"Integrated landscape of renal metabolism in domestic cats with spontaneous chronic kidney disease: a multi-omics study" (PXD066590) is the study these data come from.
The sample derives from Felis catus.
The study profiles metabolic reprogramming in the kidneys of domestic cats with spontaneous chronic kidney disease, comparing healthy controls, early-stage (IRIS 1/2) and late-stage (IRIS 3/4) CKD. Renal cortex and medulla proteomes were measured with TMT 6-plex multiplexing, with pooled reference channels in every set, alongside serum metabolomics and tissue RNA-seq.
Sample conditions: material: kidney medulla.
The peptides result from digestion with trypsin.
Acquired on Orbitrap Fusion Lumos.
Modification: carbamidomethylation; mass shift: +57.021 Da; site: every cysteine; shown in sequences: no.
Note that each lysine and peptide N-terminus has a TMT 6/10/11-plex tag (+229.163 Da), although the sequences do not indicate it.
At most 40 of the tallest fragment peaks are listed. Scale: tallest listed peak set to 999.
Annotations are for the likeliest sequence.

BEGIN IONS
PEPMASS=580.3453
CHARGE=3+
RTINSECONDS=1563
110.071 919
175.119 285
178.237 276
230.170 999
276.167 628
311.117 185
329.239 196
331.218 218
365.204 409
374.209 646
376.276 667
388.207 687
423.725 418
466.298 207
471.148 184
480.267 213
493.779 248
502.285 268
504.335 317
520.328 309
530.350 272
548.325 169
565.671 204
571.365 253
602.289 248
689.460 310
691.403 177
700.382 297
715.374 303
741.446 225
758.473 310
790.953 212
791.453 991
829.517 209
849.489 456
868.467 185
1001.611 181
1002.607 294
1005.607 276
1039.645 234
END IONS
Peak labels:
ion	m/z
y1 +R	175.119
y3++ +EK	331.218
y4 +P	758.473
y7 +PAL	1039.645
y7++	520.328
y11++	691.403
b3 +QGS	502.285
b5 +PT	700.382
b7 +PA	868.467
y4-NH3	741.446
cleaved tag	230.170
Ranked matches:
1) QGSPTPALPEKR (0.99)
Chemical formula: C71[13C]8H133N19[15N]2O22
Monoisotopic mass: 1738.0143 Da
Precursor mass error: -0.1 ppm
Share of listed intensity explained: 25%
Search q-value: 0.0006
Measured neutral mass: 1738.014 Da
Order not shown by the fragments: G2-S3, P4-T5, P6-A7, E10-K11